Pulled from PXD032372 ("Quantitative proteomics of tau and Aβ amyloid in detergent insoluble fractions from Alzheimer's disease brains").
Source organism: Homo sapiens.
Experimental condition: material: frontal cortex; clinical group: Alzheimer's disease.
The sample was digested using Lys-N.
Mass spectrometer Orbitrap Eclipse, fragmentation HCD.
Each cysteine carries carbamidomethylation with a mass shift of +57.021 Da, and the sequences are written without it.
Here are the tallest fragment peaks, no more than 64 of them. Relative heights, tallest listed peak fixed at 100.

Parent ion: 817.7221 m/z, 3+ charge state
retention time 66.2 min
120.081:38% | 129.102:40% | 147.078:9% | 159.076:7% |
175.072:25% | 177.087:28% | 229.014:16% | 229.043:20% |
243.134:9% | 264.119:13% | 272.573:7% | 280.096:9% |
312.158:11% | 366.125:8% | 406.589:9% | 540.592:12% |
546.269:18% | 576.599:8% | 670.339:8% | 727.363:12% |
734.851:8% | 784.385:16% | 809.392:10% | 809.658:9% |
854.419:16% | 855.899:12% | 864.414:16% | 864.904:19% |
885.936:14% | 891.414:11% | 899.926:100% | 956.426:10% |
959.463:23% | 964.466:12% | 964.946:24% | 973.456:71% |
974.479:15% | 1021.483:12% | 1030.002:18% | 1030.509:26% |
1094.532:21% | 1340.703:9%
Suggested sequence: KEQGQNLARQWNNCAFLESSA, 0.90
PTMs: only the fixed ones
Chemical formula: C103H159N33O35S
Calculated monoisotopic mass: 2450.1397 Da
Error: +1.9 ppm
Intensity explained: 63%
Observed mass: 2450.144 Da
Order taken from the database: K1-W11, S20-A21
Ions assigned:
120.081:38% imm. F | 129.102:40% ? | 147.078:9% SS-CO internal | 159.076:7% y2-H2O |
175.072:25% SS internal | 177.087:28% y2 | 229.014:16% ? | 229.043:20% ? |
243.134:9% LE internal | 264.119:13% y3 | 272.573:7% ? | 280.096:9% ? |
312.158:11% ? | 366.125:8% ? | 406.589:9% ? | 540.592:12% ? |
546.269:18% ? | 576.599:8% ? | 670.339:8% b11++ | 727.363:12% b12++ |
734.851:8% ? | 784.385:16% b13++ | 809.392:10% ? | 809.658:9% ? |
854.419:16% ? | 855.899:12% b14-NH3++ | 864.414:16% b14++ | 864.904:19% ? |
885.936:14% ? | 891.414:11% b15-NH3++ | 899.926:100% b15++ | 956.426:10% ? |
959.463:23% ? | 964.466:12% b16-H2O++ | 964.946:24% b16-NH3++ | 973.456:71% b16++ |
974.479:15% ? | 1021.483:12% b17-NH3++ | 1030.002:18% b17++ | 1030.509:26% b17++ 13C |
1094.532:21% b18++ | 1340.703:9% ?